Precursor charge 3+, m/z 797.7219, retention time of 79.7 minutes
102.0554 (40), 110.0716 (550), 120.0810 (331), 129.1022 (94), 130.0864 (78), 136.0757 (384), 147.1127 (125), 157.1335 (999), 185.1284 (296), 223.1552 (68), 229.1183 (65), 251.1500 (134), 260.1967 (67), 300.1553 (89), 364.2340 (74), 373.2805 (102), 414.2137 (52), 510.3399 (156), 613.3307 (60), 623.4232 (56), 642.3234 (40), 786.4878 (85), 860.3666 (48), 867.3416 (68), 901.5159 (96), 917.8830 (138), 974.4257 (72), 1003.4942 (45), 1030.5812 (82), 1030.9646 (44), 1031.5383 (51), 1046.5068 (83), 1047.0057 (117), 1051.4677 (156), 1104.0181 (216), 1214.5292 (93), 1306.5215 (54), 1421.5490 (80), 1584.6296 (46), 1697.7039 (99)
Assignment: ALDSSYREEYFEDYLHLLK
How sure: high, 99%
Formula: C110H159N25O35
Calculated mass: 2390.1430 Da
Matched intensity: 83%
Bond coverage: 11 of 18
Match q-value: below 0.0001
Protein match: Factor interacting with poly(A) polymerase 1 (Fip1, Q9VN31)
Measured neutral mass: 2390.144 Da
Residues the ladder does not order: A1-L2, S4-E9, F11-E12
Marked peaks: y1 +K 147.1127, y2 +L 260.1967, y3 +L 373.2805, y4 +H 510.3399, y5 +L 623.4232, y6 +Y 786.4878, y7 +D 901.5159, y16(2+) 1046.5068, y17(2+) +D 1104.0181, b2 +AL 185.1284, b3 +D 300.1553, b9 1051.4677, b10 +Y 1214.5292, y1-H2O 129.1022, y1-NH3 130.0864, a2 157.1335, int. LH-CO 223.1552, int. LD 229.1183, int. LH 251.1500, int. LHL 364.2340, int. YLH 414.2137, imm E 102.0554, imm H 110.0716, imm F 120.0810, imm Y 136.0757, y16(2+) M+1 1047.0057

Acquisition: Origin (species): Drosophila melanogaster. enzyme=trypsin. MS2 spectra: HCD, acquired on Q Exactive.